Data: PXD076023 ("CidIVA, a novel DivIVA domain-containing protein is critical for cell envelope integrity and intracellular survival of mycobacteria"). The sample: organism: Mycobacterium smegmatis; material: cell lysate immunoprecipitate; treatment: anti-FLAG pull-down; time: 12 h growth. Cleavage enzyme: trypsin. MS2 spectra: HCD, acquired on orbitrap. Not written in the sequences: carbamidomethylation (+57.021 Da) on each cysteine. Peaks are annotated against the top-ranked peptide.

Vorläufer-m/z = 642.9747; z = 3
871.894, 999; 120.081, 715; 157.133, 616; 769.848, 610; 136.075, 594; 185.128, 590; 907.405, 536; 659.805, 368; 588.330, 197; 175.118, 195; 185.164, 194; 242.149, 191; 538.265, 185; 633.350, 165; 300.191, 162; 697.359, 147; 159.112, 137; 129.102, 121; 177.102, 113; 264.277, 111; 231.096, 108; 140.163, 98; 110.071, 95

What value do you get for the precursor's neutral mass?
Taking the proton mass 1.00728 off the m/z and then multiplying by 3 gives 1925.902 Da.

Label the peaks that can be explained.
871.894 y(15)^2; 120.081 Imm-F; 157.133 a(2); 769.848 y(13)^2; 136.075 Imm-Y; 185.128 b(2); 907.405 y(16)^2; 659.805 y(11)^2; 588.330 y(4); 175.118 y(1); 242.149 b(3); 538.265 y(9)^2; 231.096 internal TE

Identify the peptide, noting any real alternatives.
IAGFGYNEAATEDAWRR
Reliability: 99%

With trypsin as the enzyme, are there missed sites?
1: after R16.

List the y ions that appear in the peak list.
y1, y4, y9, y11, y13, y15 and y16.

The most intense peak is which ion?
m/z 871.894 = y(15)^2; the last 15 residues (GFGYNEAATEDAWRR), charge 2+.

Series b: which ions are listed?
b2 and b3.